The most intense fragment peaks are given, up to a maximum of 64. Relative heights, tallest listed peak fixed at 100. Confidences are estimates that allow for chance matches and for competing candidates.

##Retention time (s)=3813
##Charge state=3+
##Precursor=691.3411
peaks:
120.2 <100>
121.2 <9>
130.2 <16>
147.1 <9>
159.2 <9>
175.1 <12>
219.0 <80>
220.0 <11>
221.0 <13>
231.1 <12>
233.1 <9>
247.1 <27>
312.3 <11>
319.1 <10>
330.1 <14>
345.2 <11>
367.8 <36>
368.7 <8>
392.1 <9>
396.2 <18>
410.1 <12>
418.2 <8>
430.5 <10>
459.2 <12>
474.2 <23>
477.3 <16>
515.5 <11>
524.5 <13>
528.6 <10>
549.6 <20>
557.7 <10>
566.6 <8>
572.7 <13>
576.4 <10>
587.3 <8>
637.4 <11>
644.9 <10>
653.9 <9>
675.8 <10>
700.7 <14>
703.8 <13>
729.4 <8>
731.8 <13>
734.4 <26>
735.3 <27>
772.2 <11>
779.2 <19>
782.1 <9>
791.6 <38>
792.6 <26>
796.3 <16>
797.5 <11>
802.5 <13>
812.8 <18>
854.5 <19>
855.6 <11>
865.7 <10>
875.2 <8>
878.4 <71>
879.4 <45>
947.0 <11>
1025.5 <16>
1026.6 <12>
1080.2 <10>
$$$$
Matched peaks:
ion	m/z
y1+	175.1
y4+	474.2
y5+	637.4
y6+	734.4
y6++	367.8
y7+	791.6
y8+	878.4
y9+	1025.5
b2+	247.1
b4+	477.3
b5+	576.4
b9++	524.5
b4-H2O+	459.2
a2+	219.0
Imm-F	120.2
y8+ M+1	879.4
y9+ M+1	1026.6
Ranked matches:
#1 FVTEVQQNTFSGPYAVER, very strong, 99%
PTMs: none | Monoisotopic mass: 2071.0011 Da | Mass error: +0.2 ppm | Share of listed intensity explained: 49% | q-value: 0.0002 | Order not shown by the fragments: F1-V2, T3-E4, Q6-T9, A15-E17

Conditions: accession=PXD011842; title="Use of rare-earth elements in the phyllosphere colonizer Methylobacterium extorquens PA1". Sample species: Methylorubrum extorquens PA1. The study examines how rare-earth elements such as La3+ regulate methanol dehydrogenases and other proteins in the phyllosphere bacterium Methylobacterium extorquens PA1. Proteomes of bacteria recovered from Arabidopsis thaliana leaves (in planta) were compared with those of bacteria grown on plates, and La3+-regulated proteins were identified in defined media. Sample conditions: strain: PA1; material: bacterial cells. The digest was prepared with trypsin. Fragment spectra were generated by HCD and measured on Orbitrap Fusion. Fragment tolerance: 0.5 m/z.